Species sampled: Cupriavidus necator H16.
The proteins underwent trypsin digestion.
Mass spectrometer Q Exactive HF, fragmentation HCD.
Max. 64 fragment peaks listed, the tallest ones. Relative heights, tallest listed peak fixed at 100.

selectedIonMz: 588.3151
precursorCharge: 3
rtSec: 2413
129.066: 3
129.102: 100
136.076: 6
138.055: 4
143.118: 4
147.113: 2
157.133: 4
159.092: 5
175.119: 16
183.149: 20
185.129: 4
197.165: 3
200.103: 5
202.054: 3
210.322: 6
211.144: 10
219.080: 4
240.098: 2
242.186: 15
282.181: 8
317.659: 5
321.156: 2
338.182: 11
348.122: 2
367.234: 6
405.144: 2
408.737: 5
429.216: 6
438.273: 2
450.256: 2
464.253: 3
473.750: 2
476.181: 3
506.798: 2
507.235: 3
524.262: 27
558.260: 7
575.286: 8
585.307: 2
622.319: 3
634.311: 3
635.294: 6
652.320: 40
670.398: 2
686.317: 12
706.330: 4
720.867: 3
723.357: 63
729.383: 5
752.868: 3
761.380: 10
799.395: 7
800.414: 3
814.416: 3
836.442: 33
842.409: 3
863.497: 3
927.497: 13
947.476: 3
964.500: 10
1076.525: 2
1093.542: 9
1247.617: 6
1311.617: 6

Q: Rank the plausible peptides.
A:
#1 IKPIAM[Oxidation]EQLAQWYR 98%

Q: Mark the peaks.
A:
175.12 → y1
338.18 → y2
524.26 → y3
652.32 → y4
723.36 → y5
836.44 → y6
964.50 → y7
1093.54 → y8
1311.62 → y10
761.38 → y12^2
242.19 → b2
670.40 → b6
927.50 → b8
464.25 → b8^2
321.16 → y2-NH3
507.24 → y3-NH3
634.31 → y4-H2O
635.29 → y4-NH3
706.33 → y5-NH3
947.48 → y7-NH3
1076.53 → y8-NH3
1247.62 → y10-CH4SO
729.38 → y12-CH4SO^2
752.87 → y12-NH3^2
863.50 → b8-CH4SO
157.13 → int. IA-CO
183.15 → int. PI-CO
185.13 → int. IA
200.10 → int. AQ
211.14 → int. PI
219.08 → int. AM[Oxidation]
282.18 → int. PIA
348.12 → int. AM[Oxidation]E
405.14 → int. M[Oxidation]EQ
429.22 → int. PIAM[Oxidation]
476.18 → int. AM[Oxidation]EQ
558.26 → int. PIAM[Oxidation]E
686.32 → int. PIAM[Oxidation]EQ
136.08 → Y immonium
159.09 → W immonium

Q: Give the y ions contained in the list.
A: y1, y2, y3, y4, y5, y6, y7, y8, y10 and y12.

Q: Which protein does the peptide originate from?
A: Fructose-bisphosphate aldolase, plasmid (cbbAP, Q59101), residues 332 to 345.

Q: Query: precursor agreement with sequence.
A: Calculated m/z: 588.3151; error: -0.1 ppm.

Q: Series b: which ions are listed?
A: b2, b6 and b8.